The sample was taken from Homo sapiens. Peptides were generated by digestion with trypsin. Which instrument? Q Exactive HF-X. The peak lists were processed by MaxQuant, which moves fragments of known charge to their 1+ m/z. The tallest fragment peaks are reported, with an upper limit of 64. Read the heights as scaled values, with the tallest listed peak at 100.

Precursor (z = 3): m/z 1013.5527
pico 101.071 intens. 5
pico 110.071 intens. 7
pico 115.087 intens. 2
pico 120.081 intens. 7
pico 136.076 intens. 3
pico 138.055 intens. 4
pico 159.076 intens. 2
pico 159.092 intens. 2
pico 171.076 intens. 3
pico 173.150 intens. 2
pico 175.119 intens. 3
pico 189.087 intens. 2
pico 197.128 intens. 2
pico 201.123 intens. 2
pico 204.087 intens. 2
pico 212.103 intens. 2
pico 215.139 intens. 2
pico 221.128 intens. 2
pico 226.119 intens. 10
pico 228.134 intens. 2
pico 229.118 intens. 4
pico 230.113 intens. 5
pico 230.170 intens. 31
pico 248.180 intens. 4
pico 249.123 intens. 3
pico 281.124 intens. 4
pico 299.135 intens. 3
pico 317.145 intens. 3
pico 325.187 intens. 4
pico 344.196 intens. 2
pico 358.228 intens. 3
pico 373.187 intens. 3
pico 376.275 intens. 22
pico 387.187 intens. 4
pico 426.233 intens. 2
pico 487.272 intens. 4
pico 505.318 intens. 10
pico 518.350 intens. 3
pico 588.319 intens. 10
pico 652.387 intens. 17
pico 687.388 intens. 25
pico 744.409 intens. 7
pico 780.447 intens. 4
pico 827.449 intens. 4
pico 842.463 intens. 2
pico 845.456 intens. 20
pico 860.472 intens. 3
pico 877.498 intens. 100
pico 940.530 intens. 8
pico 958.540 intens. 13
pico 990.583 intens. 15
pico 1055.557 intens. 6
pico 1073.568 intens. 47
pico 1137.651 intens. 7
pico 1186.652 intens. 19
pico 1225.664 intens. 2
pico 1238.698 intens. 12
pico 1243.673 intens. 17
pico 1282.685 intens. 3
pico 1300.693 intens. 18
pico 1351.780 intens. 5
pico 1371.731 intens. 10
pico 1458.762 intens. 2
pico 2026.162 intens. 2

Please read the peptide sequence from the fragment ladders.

Precursor neutral mass is 3037.636 Da (m/z 1013.5527, charge state 3+).

y-ion ladder, read starting at the C-terminus, from H2O plus a proton (19.018):
y1 376.275: +357.257 = K(+229.16)
y2 505.318: +129.043 = E
y3 652.387: +147.069 = F
y4 780.447: +128.060 = Q
y5 877.498: +97.051 = P
y6 990.583: +113.085 = L/I
y7 1137.651: +147.068 = F
y8 1238.698: +101.047 = T
y9 1351.780: +113.082 = L/I
Step from the final y ion to the whole peptide (MH+): 1686.86 = a gap that this step does not resolve

Series: b; read from: N-terminus; start: a proton (1.007):
b1 358.228: +357.221 = Q with the terminal +229.16
b2 487.272: +129.044 = E
b3 588.319: +101.047 = T
b4 687.388: +99.069 = V
b5 744.409: +57.021 = G
b6 845.456: +101.047 = T
b7 958.540: +113.084 = L/I
b8 1073.568: +115.028 = D
b9 1186.652: +113.084 = L/I
b10 1243.673: +57.021 = G
b11 1300.693: +57.020 = G
b12 1371.731: +71.038 = A
b13 1458.762: +87.031 = S

b 1458.762 plus y 1351.780 differs from the neutral mass plus two protons by 229.11 = a gap that could be Q + T

From these steps alone: [TMT6plex]-QETVGTLDLGGAS<gap 229.11>LTFLPQFEK[TMT6plex]. Read L as L or I.

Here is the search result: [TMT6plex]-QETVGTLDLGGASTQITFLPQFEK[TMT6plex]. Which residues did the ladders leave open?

229.11: TQ, 229.106 by calculation
The whole peptide comes to 3037.638 Da, against 3037.636 measured.

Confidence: near certain, 99%
Explained peaks: 101.071 imm Q; 120.081 imm F; 159.076 internal-GT; 171.076 internal-ST-H2O; 189.087 internal-ST; 197.128 internal-TL-H2O; 201.123 internal-TV; 212.103 internal-TQ-H2O; 215.139 internal-TL; 221.128 internal-TF-CO; 226.119 internal-PQ; 228.134 internal-LGG; 229.118 internal-LD; 230.113 internal-TQ; 230.170 intact tag; 249.123 internal-TF; 299.135 internal-STQ-H2O; 317.145 internal-STQ; 358.228 b1; 373.187 internal-PQF; 376.275 y1; 387.187 internal-ETVG; 487.272 b2; 505.318 y2; 588.319 b3; 652.387 y3; 687.388 b4; 744.409 b5; 780.447 y4; 827.449 b6-H2O; 845.456 b6; 860.472 y5-NH3; 877.498 y5; 940.530 b7-H2O; 958.540 b7; 990.583 y6; 1055.557 b8-H2O; 1073.568 b8; 1137.651 y7; 1186.652 b9; 1225.664 b10-H2O; 1238.698 y8; 1243.673 b10; 1282.685 b11-H2O; 1300.693 b11; 1351.780 y9; 1371.731 b12; 1458.762 b13